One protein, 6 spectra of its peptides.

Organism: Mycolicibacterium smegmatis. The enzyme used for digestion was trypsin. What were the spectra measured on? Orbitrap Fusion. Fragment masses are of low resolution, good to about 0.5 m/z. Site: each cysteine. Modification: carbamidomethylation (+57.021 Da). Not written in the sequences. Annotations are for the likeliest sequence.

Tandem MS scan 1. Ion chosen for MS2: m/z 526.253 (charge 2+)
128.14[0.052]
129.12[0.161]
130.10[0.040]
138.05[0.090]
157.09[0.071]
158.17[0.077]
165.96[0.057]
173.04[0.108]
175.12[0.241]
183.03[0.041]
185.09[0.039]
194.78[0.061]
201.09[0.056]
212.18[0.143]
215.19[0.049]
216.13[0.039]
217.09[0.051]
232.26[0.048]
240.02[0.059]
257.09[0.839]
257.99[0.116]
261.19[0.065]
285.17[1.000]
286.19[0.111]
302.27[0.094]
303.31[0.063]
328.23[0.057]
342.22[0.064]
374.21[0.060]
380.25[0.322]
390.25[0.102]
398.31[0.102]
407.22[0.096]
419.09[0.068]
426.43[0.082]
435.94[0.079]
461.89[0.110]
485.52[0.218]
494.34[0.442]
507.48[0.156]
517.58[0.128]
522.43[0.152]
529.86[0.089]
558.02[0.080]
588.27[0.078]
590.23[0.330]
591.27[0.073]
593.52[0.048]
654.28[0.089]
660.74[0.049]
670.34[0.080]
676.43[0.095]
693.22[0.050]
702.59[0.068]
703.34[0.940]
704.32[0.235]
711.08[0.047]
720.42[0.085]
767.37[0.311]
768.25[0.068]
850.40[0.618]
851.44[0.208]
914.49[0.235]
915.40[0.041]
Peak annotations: y1 +R at 175.12 | y2 +G at 232.26 | y6 at 654.28 | y7 +L at 767.37 | y8 +F at 914.49 | b2 +HF at 285.17 | b3 +L at 398.31 | y1-H2O at 157.09 | y1-NH3 at 158.17 | y2-NH3 at 215.19 | y3-NH3 at 302.27 | b3-H2O at 380.25 | a2 at 257.09 | precursor-H2O²⁺ at 517.58 | y7 13C at 768.25 | y8 13C at 915.40
Sequences that fit: {"HFLM[+15.9949]STSGR": "near certain"}

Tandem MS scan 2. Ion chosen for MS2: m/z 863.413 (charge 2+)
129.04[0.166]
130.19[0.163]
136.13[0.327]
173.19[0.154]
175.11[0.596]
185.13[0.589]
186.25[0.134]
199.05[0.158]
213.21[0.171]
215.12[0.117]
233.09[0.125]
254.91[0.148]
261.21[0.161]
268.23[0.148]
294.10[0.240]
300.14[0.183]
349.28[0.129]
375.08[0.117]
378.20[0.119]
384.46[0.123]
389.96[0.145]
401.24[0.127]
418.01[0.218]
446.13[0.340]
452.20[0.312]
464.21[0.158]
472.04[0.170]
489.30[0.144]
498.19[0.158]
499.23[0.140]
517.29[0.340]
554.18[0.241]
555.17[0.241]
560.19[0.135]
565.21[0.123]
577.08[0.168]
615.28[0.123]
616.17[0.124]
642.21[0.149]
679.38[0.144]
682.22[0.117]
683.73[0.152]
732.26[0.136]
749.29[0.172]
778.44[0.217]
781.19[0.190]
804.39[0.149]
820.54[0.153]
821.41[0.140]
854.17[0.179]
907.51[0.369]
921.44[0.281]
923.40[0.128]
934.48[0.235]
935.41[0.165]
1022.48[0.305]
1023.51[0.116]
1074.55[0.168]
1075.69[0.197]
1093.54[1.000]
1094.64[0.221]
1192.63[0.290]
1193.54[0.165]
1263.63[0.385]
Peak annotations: y1 +R at 175.11 | y4 +GYG at 452.20 | y6 +QV at 679.38 | y7 +V at 778.44 | y8 +E at 907.51 | y9 +D at 1022.48 | y10 +A at 1093.54 | y11 +V at 1192.63 | y12 +A at 1263.63 | b4 at 300.14 | y3-NH3 at 378.20 | b5-NH3 at 446.13 | b6-NH3 at 517.29 | b7-H2O at 615.28 | a3 or y2-NH3 at 215.12 | Imm-Y at 136.13 | y9 13C at 1023.51 | y10 13C at 1094.64 | y11 13C at 1193.54
Sequences that fit: {"ANGGYAVADEVQVGYGR": "near certain"}

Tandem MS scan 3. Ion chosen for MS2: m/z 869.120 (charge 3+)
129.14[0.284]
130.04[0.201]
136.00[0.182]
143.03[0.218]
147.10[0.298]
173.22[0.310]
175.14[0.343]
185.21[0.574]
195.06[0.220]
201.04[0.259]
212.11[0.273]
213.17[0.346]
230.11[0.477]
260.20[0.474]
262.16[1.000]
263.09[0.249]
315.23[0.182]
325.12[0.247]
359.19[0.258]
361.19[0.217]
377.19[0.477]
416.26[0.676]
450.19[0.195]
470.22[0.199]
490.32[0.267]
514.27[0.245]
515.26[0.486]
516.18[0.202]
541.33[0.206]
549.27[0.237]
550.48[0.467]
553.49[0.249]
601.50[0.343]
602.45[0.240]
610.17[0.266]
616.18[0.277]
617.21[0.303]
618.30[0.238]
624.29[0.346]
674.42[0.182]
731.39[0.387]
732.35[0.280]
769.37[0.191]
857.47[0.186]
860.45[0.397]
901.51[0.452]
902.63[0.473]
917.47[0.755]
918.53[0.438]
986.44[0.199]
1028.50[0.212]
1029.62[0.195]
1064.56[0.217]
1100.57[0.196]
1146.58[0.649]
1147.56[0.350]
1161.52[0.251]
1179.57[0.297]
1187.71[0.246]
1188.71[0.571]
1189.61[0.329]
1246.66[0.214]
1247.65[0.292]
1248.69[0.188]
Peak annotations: y1 +K at 147.10 | y2 +L at 260.20 | y3 +V at 359.19 | y4 +G at 416.26 | y5 +V at 515.26 | y8 +DET at 860.45 | y9 +G at 917.47 | y11 +TQ at 1146.58 | y22²⁺ at 1188.71 | b2 +AA at 143.03 | b3 +S at 230.11 | b10 at 986.44 | b11 +N at 1100.57 | b12 +F at 1247.65 | b12²⁺ at 624.29 | y1-H2O at 129.14 | y10-NH3 at 1028.50 | y22-H2O²⁺ at 1179.57 | b3-H2O at 212.11 | b4-H2O at 325.12 | a4 at 315.23 | y5 13C at 516.18 | y9 13C at 918.53 | y11 13C at 1147.56 | b12 13C at 1248.69
Sequences that fit: {"AASLGSQQDKNFLVTQGDETVGVLK": "near certain"}

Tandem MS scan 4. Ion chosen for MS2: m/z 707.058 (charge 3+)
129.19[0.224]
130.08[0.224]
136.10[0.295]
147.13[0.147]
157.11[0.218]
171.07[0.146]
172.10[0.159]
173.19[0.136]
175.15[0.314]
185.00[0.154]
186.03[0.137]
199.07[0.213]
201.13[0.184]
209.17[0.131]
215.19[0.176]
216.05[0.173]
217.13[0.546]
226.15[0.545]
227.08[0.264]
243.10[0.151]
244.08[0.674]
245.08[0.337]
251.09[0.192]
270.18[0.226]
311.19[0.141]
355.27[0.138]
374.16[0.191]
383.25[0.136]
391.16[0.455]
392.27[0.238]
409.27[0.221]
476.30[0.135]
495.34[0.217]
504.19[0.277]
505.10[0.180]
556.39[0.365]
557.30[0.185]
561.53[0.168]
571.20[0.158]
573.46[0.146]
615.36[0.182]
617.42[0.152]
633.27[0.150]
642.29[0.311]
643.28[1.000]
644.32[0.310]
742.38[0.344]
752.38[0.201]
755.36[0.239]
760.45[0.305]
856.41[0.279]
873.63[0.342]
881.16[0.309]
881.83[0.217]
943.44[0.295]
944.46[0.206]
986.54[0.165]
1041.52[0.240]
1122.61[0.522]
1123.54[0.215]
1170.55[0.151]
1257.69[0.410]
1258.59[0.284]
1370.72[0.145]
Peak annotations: y1 +K at 147.13 | y5 at 615.36 | y6 +H at 752.38 | y10 at 1122.61 | y16²⁺ at 873.63 | b3 +MLE at 374.16 | b6 +LGV at 643.28 | y1-NH3 at 130.08 | y2-NH3 at 243.10 | y3-H2O at 355.27 | a2 at 217.13 | y4²⁺ or b4²⁺ at 244.08 | b6 13C at 644.32 | y10 13C at 1123.54
Sequences that fit: {"MLELGVIIQPTGDHQNILK": "near certain"}

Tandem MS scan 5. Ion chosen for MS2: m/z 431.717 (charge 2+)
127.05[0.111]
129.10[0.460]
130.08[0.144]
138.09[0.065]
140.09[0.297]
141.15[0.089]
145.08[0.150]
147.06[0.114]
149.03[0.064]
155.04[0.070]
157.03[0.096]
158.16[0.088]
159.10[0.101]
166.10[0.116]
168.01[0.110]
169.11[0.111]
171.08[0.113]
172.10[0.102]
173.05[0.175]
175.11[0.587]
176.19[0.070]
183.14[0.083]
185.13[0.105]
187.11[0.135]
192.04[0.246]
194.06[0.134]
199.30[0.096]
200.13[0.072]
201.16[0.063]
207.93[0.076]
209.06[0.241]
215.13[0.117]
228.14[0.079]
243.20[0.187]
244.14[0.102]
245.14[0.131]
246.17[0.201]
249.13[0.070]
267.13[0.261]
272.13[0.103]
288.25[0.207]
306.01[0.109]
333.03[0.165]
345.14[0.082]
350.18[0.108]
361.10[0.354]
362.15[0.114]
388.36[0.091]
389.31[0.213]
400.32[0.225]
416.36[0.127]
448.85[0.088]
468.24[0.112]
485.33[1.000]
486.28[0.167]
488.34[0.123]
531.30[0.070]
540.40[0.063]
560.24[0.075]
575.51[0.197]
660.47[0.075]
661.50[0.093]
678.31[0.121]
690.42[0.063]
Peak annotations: y1 +R at 175.11 | y2 +L at 288.25 | y3 +T at 389.31 | y4 +V at 488.34 | y5 +S at 575.51 | y6 +D at 690.42 | b2 +DG at 173.05 | b2-H2O at 155.04 | a2 at 145.08
Sequences that fit: {"DGDSVTLR": "near certain"}

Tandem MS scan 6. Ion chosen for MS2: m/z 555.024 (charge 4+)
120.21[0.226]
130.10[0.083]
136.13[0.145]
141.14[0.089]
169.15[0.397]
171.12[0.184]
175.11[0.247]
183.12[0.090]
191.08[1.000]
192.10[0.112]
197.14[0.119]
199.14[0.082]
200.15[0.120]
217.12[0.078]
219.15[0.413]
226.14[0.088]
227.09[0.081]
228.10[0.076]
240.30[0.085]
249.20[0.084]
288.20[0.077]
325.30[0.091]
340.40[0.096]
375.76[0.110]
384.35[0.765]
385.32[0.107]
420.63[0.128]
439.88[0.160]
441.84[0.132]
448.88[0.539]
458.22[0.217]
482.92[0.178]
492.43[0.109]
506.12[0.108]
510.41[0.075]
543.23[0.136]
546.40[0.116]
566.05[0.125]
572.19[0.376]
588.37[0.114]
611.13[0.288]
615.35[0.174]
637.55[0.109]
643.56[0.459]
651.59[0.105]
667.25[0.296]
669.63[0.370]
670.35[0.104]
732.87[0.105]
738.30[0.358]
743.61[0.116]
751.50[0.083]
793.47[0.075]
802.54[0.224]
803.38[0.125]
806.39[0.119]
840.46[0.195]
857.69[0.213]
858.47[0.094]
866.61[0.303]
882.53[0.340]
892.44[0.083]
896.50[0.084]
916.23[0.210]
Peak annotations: y1 +R at 175.11 | y5 at 670.35 | y6²⁺ +P at 384.35 | y7 +E at 896.50 | y7²⁺ at 448.88 | y10²⁺ +YYD at 669.63 | y11²⁺ +H at 738.30 | y12²⁺ +E at 802.54 | y13²⁺ +Q at 866.61 | y14²⁺ +V at 916.23 | y15³⁺ +P at 643.56 | y16³⁺ +A at 667.25 | b2 +AF at 219.15 | y12-H2O²⁺ at 793.47 | a2 at 191.08 | Imm-F at 120.21 | Imm-Y at 136.13
Sequences that fit: {"AFAPVQEHYYDEPPRIER": "near certain"}

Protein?
Aminotransferase class-III (MSMEG_5211, A0R2R8).

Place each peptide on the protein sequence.
AASLGSQQDKNFLVTQGDETVGVLK (42-66), DGDSVTLR (472-479), AFAPVQEHYYDEPPRIER (562-579), HFLMSTSGR (583-591), ANGGYAVADEVQVGYGR (781-797), MLELGVIIQPTGDHQNILK (932-950).

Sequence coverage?
96 of 977 residues, which is 10%.